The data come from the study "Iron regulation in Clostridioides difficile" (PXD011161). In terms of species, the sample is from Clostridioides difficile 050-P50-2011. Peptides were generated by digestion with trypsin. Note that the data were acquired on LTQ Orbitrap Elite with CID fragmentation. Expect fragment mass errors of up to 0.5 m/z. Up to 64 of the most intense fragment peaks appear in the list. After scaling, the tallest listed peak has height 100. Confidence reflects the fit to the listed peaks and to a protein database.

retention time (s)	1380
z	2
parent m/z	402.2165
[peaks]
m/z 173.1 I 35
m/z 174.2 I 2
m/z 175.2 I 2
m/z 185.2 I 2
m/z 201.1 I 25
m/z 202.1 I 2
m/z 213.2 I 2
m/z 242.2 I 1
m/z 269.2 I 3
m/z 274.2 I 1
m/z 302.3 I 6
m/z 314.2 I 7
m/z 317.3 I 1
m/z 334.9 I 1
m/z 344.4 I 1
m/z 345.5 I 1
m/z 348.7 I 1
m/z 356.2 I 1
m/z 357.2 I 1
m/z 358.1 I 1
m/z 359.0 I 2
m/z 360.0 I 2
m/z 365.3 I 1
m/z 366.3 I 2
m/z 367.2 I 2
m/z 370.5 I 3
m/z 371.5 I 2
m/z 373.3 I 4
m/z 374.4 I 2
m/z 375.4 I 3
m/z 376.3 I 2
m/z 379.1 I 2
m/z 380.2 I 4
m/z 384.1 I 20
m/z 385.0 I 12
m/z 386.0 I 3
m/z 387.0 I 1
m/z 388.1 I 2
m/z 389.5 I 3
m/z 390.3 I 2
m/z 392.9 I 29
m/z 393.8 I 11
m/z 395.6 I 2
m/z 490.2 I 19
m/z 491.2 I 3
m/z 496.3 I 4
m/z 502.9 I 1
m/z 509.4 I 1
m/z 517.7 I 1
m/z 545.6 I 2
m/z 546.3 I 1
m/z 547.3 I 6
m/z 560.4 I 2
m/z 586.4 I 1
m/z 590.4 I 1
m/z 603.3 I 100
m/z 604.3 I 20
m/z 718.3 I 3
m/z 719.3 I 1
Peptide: SLIDNNK (0.90)
Molecular formula: C33H58N10O13
Theoretical neutral mass: 802.4185 Da
Precursor mass error: -0.0 ppm
Intensity explained: 64%
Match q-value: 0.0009
Measured neutral mass: 802.418 Da
Order not fixed by the main ion series: S1-L2, D4-K7
Assigned peaks:
  490.2 y4
  603.3 y5
  302.3 y5²⁺
  201.1 b2
  314.2 b3
  173.1 a2
  392.9 precursor-H2O²⁺
  491.2 y4 13C
  604.3 y5 13C